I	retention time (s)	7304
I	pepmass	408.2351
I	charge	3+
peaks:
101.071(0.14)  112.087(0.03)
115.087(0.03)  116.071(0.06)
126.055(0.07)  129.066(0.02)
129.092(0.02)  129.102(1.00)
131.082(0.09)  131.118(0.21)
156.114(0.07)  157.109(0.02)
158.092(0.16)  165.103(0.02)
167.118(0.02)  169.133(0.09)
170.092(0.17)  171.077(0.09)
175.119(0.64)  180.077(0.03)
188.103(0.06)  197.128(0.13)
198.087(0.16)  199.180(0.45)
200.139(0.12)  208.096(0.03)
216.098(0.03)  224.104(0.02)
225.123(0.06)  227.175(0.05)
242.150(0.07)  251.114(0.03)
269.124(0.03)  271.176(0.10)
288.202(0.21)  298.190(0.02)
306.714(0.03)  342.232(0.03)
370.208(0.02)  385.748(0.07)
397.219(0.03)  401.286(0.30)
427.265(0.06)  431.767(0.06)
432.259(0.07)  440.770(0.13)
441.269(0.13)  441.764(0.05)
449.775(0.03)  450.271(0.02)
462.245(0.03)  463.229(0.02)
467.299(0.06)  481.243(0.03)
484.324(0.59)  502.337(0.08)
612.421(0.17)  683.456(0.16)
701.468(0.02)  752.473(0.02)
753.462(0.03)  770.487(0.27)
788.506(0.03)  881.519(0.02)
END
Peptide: LLQSAKT[Phospho]ILR
Match probability: 0.98
Could also be: n/a
Modified residues: phosphorylation on T7 | Precursor mass error: -0.9 ppm | Explained intensity: 55% | Protein's organism: Homo sapiens | Observed mass: 1221.683 Da | Order taken from the database: Q3-T7
Fragment matches:
101.071 Q immonium
112.087 R-NH3 immonium
157.109 y1-H2O
158.092 y1-NH3
175.119 y1
188.103 QS-CO internal
198.087 QS-H2O internal
199.180 a2
200.139 AK internal
216.098 QS internal
227.175 b2
242.150 LQ internal
271.176 y2-NH3
288.202 y2
306.714 y5-H3PO4(2+)
342.232 y6-H3PO4(2+)
385.748 y7-H3PO4(2+)
401.286 y3
449.775 y8-H3PO4(2+)
484.324 y4-H3PO4
612.421 y5-H3PO4
683.456 y6-H3PO4
770.487 y7-H3PO4

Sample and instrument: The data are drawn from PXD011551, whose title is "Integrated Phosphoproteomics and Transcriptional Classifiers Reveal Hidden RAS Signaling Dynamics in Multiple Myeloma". The biological material was derived from Homo sapiens. Experimental condition: health: multiple myeloma; strain: MM.1S; extract: phosphopeptide enrichment (Fe3+-IMAC). Proteins were proteolysed with trypsin. Note that the data were acquired on Q Exactive Plus with HCD fragmentation.